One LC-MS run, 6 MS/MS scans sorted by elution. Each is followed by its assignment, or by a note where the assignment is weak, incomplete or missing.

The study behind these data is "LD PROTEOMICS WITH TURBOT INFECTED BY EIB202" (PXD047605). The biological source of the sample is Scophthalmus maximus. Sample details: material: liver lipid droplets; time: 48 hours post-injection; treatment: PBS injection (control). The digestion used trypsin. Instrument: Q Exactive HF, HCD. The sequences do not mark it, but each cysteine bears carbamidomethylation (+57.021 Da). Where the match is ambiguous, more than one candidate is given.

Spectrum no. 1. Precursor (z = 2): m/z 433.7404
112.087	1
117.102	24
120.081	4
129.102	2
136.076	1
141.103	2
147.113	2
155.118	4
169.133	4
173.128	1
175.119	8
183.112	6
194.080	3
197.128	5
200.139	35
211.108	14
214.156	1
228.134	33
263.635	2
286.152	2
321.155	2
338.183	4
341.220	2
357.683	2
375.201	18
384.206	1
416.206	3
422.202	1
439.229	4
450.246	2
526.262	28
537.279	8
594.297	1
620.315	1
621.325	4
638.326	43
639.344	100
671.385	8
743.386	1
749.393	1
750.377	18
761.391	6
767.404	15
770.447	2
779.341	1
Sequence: VQLSTYR
Confidence in the match: high
Ions assigned: y1 175.119, y2 338.183, y3 439.229, y4 526.262, y4^2 263.635, y5 639.344, y6 767.404, y6^2 384.206, b2 228.134, b3 341.220, y2-NH3 321.155, y3-NH3 422.202, y6-H2O 749.393, y6-NH3 750.377, y6-H2O^2 375.201, b2-NH3 211.108, a2 200.139, imm(R-NH3) 112.087, imm(Y) 136.076

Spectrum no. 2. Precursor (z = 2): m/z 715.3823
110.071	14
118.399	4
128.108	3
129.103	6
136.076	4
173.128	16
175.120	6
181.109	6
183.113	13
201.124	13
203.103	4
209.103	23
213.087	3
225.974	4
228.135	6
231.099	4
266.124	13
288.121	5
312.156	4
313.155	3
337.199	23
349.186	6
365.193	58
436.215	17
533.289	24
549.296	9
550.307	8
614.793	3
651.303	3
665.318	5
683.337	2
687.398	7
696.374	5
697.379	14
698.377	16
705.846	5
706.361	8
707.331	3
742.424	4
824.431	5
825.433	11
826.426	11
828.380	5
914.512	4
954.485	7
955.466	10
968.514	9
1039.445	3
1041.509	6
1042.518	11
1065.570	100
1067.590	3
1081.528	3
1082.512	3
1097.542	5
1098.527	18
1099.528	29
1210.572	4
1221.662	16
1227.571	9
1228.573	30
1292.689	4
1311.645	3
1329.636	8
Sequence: HAGVPPEGVPTNVR
Confidence in the match: high
Ions assigned: y1 175.120, y7 742.424, y9 968.514, y10 1065.570, y10^2 533.289, y12 1221.662, y13 1292.689, b2 209.103, b3 266.124, b4 365.193, b11 1042.518, b9-H2O 826.426, a2 181.109, a4 337.199, int AGV 228.135, imm(H) 110.071
Looks chimeric with: VTEGSEQFISSSR [z=2] - b2 201.124, y3 349.186, y4 436.215, y5 549.296, y7 824.431

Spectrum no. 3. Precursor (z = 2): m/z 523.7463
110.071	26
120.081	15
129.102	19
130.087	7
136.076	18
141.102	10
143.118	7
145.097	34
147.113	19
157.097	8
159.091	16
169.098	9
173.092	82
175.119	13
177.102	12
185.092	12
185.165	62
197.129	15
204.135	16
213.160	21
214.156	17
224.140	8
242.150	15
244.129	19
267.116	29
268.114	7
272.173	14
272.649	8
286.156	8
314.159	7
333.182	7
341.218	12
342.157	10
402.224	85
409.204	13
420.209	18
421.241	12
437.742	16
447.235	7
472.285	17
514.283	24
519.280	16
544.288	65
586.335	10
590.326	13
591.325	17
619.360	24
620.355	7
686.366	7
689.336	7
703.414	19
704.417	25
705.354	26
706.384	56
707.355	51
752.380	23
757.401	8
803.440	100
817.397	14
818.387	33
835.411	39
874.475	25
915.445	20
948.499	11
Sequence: no reliable match

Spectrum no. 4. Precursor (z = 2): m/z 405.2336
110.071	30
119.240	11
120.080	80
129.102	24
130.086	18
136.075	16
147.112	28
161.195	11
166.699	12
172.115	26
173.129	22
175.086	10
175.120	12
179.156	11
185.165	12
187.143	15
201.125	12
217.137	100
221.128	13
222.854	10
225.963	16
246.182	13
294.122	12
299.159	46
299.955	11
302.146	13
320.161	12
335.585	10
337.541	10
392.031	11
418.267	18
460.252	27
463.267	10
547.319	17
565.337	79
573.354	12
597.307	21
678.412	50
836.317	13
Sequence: MLFATVK
Confidence in the match: high
Ions assigned: y1 147.112, y2 246.182, y4 418.267, y5 565.337, y6 678.412, y1-H2O 129.102, y1-NH3 130.086, y4-NH3^2 201.125, y5-H2O 547.319, a2 217.137, int FAT 320.161, imm(F) 120.080

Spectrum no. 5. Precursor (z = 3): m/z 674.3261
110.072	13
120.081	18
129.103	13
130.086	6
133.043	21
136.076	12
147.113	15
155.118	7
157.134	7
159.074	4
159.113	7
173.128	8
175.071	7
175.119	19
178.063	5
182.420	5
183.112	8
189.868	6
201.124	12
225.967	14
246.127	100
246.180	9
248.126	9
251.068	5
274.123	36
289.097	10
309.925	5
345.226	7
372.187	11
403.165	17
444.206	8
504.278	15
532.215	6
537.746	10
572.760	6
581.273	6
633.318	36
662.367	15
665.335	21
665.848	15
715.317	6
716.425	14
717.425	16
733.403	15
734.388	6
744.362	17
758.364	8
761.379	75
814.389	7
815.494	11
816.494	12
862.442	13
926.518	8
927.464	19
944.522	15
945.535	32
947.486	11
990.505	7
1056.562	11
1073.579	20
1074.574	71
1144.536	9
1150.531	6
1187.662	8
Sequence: ISGADINSICQEAGM[Oxidation]LAVR
Confidence in the match: high
Ions assigned: y1 175.119, y3 345.226, y6 662.367, y7 733.403, y8 862.442, y9 990.505, y10 1150.531, b2 201.124, b5 444.206, b8 758.364, b2-H2O 183.112, a2 173.128, imm(C(cam)) 133.043
Looks chimeric with: CLEEVEDLIVK [z=2] - y1 147.113, y2 246.180, b2 274.123, b3 403.165, y6 716.425, y7 815.494, y9 1073.579

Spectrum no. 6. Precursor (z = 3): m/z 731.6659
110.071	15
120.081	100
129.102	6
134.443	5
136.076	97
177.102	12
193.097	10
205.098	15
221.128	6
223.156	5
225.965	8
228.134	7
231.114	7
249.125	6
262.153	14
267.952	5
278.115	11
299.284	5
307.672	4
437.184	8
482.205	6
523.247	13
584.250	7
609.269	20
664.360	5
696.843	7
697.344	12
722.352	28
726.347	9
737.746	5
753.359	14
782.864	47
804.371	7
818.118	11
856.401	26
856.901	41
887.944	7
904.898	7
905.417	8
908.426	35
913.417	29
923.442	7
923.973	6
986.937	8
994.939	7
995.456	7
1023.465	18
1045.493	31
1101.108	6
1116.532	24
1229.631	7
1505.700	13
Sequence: unknown